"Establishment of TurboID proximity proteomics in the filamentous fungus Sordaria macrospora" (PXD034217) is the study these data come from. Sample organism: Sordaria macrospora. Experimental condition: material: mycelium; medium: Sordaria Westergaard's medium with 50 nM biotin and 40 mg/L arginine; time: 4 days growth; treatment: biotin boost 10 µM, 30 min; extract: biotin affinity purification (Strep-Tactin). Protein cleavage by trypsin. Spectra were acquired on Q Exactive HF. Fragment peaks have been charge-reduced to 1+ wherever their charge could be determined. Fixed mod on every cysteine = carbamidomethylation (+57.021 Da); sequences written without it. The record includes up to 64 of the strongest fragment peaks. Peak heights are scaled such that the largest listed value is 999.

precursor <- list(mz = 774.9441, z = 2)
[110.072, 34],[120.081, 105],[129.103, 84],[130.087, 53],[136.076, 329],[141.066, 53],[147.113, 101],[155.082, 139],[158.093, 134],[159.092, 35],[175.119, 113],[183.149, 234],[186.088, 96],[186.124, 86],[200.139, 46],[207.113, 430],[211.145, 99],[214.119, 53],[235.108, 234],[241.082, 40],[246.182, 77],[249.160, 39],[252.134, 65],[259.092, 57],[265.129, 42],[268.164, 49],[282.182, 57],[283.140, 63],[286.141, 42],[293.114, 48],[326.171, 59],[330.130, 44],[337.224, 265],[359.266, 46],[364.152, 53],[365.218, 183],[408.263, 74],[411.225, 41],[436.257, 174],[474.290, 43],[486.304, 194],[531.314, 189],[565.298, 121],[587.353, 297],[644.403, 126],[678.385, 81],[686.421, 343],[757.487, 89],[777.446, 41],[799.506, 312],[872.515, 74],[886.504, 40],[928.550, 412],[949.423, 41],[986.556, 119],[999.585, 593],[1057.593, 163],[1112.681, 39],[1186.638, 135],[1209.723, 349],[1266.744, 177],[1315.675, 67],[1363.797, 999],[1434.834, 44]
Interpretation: NAPGPIAELVTPTIR
Posterior probability: 0.99
Modifications: none | Molecular formula: C69H117N19O21 | Calculated mass: 1547.8671 Da | Intensity explained: 59% | Backbone bonds with an ion: 11 of 14 | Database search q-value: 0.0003 | Source protein: dihydroorotase (SMACR_05564, A0A8S8ZXF4) | Location: 21-35 | Species: Sordaria macrospora | Measured neutral mass: 1547.874 Da
Ions assigned:
1363.797  y13
999.585  y9
928.550  y8
1209.723  y11
686.421  y6
799.506  y7
587.353  y5
183.149  int(PI-CO)
486.304  y4
365.218  int(PGPI)
1266.744  y12
436.257  int(PGPIA)
155.082  int(PG)
158.093  a2
565.298  int(PGPIAE)
175.119  y1
211.145  int(PI)
186.088  b2
252.134  int(PGP)
283.140  b3
282.182  int(PIA)
268.164  int(GPI)
1434.834  y14
265.129  b3-H2O
411.225  int(PIAE)